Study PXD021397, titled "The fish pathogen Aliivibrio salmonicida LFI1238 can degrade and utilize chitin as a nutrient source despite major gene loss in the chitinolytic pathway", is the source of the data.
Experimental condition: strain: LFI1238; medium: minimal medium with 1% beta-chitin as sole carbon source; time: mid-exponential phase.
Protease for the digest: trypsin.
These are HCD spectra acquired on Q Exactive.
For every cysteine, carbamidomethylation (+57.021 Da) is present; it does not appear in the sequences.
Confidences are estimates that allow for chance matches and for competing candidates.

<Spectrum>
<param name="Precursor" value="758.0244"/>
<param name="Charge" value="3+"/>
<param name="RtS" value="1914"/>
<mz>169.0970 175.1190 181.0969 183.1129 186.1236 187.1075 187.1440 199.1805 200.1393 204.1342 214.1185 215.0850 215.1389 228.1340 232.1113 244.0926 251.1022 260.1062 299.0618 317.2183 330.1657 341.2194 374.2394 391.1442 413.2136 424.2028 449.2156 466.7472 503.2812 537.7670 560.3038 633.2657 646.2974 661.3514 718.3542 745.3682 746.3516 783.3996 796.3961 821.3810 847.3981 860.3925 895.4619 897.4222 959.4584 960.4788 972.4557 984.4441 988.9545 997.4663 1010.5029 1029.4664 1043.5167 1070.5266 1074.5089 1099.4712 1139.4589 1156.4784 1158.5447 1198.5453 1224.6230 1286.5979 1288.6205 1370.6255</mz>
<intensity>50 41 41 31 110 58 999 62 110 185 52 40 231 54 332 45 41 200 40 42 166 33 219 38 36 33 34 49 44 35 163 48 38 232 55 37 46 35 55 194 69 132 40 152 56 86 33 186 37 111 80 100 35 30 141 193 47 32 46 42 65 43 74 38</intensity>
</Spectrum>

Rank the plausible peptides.
1. TLDVM[+15.9949]RDINVDYCTGEGLGK 99%

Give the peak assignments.
y2-H2O (186.1236), y2-NH3 (187.1075), a2 (187.1440), IN-CO internal (200.1393), y2 (204.1342), NV internal (214.1185), b2 (215.1389), IN internal (228.1340), GEG internal (244.0926), y3 (317.2183), b3 (330.1657), y4 (374.2394), b7²⁺ (424.2028), y5 (503.2812), b9²⁺ (537.7670), y6 (560.3038), y7 (661.3514), b7-CH4SO (783.3996), y8 (821.3810), b7 (847.3981), b8 (960.4788), y9 (984.4441), y18-CH4SO²⁺ (997.4663), y18²⁺ (1029.4664), y10 (1099.4712), y11 (1198.5453), b11-CH4SO (1224.6230), b11 (1288.6205)

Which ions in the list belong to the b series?
b2, b3, b7, b8, b9 and b11.